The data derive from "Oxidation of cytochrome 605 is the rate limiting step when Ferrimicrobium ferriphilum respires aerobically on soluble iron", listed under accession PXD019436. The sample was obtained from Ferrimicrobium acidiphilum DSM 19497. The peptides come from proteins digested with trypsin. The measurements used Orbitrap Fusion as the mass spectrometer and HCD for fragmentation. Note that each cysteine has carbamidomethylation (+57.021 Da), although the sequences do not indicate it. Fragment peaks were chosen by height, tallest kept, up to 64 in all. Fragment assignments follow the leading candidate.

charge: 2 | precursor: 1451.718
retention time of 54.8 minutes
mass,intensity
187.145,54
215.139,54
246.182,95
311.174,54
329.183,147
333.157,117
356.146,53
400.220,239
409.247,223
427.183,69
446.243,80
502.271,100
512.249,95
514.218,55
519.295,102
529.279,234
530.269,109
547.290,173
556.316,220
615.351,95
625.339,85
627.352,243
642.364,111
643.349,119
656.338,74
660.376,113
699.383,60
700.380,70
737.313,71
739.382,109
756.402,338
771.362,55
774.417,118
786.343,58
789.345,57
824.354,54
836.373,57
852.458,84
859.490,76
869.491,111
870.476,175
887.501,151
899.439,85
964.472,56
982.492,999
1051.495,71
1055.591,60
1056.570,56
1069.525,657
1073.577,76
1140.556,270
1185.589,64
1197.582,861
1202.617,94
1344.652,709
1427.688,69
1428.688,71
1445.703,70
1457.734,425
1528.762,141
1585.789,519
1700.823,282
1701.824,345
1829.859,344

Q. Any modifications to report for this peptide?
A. Yes, it bears deamidation on Q11.

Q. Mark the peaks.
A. y2 +VK (246.182) | y3 +Y (409.247) | y4 +F (556.316) | y5 +A (627.352) | y6 +E (756.402) | y8 +PE (982.492) | y9 +S (1069.525) | y10 +A (1140.556) | y11 +G (1197.582) | y12 +F (1344.652) | y13 +L (1457.734) | y14 +A (1528.762) | y15 +G (1585.789) | y16 +D (1700.823) | y17 +Q[+0.9840] (1829.859) | b2 +TL (215.139) | b3 +N (329.183) | b4 +A (400.220) | b5 +F (547.290) | b6 +L (660.376) | b8 +GG (774.417) | b9 +L (887.501) | b10 +W (1073.577) | b11 +Q[+0.9840] (1202.617) | b14 +DGA (1445.703) | y8-H2O (964.472) | b3-H2O (311.174) | b5-H2O (529.279) | b6-H2O (642.364) | b6-NH3 (643.349) | b7-H2O (699.383) | b9-H2O (869.491) | b9-NH3 (870.476) | b11-NH3 (1185.589) | b14-H2O (1427.688) | b14-NH3 (1428.688) | a2 (187.145) | a5 (519.295) | int. NAF (333.157) | int. PEE (356.146) | int. PEEA (427.183) | int. LNAF (446.243) | int. PEEAFY (737.313) | y16 isotope (1701.824)

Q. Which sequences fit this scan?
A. TLNAFLGGLWQ[+0.9840]DGALFGASPEEAFYVK - 99%